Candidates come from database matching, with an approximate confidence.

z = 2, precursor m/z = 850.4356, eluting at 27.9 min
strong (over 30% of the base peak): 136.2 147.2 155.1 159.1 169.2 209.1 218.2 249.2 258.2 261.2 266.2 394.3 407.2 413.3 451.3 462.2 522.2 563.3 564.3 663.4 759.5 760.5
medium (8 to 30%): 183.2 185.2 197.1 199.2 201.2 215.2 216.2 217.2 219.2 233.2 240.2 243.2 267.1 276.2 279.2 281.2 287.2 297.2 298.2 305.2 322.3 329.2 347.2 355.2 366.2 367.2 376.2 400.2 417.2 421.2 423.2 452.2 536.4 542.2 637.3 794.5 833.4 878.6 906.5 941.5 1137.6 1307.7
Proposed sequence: HQTLSGVAFPVTDEAK
ID confidence: 99%
Modified residues: none
Elemental formula: C75H118N20O25
Precursor error: -0.6 ppm
Intensity explained: 33%
Bonds covered: 9 of 15
Stretches of unproven order: H1-Q2, L4-A8, P10-V11
Marked peaks: 147.2 [y1], 218.2 [y2], 347.2 [y3], 462.2 [y4], 563.3 [y5], 759.5 [y7], 906.5 [y8], 266.2 [b2], 367.2 [b3], 794.5 [b8], 941.5 [b9], 1137.6 [b11], 201.2 [y2-NH3], 329.2 [y3-H2O], 249.2 [b2-NH3], 760.5 [y7 13C]

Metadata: Sample origin: Apis mellifera. Recorded for this sample: material: hemocytes; extract: cell-surface tryptic shaving peptides. Protein cleavage by trypsin. Tandem mass spectra were obtained on Orbitrap Exploris 240 by means of HCD fragmentation. Fragment masses are of low resolution, good to about 0.5 m/z.